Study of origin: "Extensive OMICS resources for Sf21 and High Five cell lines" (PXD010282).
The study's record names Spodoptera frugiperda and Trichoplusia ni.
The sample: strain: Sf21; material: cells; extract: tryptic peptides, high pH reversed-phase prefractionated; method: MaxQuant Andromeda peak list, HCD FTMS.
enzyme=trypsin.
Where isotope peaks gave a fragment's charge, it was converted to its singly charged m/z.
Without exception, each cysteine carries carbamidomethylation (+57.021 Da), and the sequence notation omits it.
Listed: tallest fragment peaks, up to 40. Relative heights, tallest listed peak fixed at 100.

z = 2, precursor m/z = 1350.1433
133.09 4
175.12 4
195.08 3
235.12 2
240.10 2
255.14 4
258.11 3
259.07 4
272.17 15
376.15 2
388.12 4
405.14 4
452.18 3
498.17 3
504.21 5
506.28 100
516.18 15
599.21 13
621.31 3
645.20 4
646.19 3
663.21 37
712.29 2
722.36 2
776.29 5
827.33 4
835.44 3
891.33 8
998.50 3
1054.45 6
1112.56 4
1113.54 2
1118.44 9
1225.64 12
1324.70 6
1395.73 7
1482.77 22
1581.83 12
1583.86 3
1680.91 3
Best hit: [Gln->pyro-Glu]-QM[Oxidation]EQM[Oxidation]LDQVVSAVLNYLTDPHPR - confident, 99%
Modified residues: cyclisation to pyroglutamate on the N-terminus, oxidation on M2 and oxidation on M5; Error: -0.4 ppm; Share of listed intensity explained: 98%; Backbone bonds with an ion: 20 of 22
Ion assignments:
y1	175.12
b2-64	195.08
PH internal	235.12
EQ-18 internal	240.10
y2-17	255.14
EQ internal	258.11
b2	259.07
y2	272.17
M[Oxidation]LD internal	376.15
b3	388.12
M[Oxidation]EQ internal	405.14
b4-64	452.18
b4-18	498.17
QM[Oxidation]LD internal	504.21
y4	506.28
b4	516.18
b5-64	599.21
y5	621.31
b5-18	645.20
b5-17	646.19
b5	663.21
b6-64	712.29
y6	722.36
b6	776.29
b7-64	827.33
y7	835.44
b7	891.33
y8	998.50
b9-64	1054.45
y9	1112.56
b9	1118.44
y10	1225.64
y11	1324.70
y12	1395.73
y13	1482.77
y14	1581.83
y15	1680.91